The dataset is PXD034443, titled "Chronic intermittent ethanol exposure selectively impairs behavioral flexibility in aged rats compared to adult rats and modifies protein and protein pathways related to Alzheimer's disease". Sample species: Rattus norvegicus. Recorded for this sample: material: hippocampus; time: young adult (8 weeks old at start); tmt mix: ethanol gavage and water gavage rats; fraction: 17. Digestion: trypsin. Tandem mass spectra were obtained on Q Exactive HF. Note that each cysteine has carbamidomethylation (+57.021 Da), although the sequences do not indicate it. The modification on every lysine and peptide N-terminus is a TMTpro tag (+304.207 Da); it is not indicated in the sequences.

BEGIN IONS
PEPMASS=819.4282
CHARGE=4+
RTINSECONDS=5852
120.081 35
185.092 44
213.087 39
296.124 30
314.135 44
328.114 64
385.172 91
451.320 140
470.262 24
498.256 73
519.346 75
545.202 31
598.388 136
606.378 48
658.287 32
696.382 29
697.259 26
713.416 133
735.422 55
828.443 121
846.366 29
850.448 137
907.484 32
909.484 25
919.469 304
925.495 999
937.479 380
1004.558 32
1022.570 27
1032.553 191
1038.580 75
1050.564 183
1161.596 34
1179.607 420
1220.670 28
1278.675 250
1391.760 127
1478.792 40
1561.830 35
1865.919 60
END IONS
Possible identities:
1) TISEDSIEVLSTCPSEALIPDDFK, probability 99%
Modified residues: only the fixed ones; Monoisotopic mass: 3273.6823 Da; Precursor mass error: +0.4 ppm; Bond coverage: 16 of 23; Species: Rattus norvegicus; Order taken from the database: T1-I2, T12-L18
Peak identities: 925.495 [y5] | 1179.607 [b8] | 937.479 [b6] | 919.469 [b6-H2O] | 1278.675 [b9] | 1032.553 [b7-H2O] | 1050.564 [b7] | 451.320 [y1] | 850.448 [b5] | 598.388 [y2] | 713.416 [y3] | 1391.760 [b10] | 828.443 [y4] | 385.172 [PSEA internal] | 519.346 [b2] | 1038.580 [y6] | 498.256 [PSEAL internal] | 328.114 [PDD internal] | 1865.919 [y14-H2O] | 735.422 [b4] | 606.378 [b3] | 314.135 [PSE internal] | 185.092 [PS internal] | 1478.792 [b11] | 213.087 [PD internal] | 1561.830 [b12-H2O] | 120.081 [immonium F] | 1161.596 [b8-H2O] | 907.484 [y5-H2O] | 296.124 [PSE-H2O internal] | 696.382 [y3-NH3] | 1022.570 [a7] | 909.484 [a6]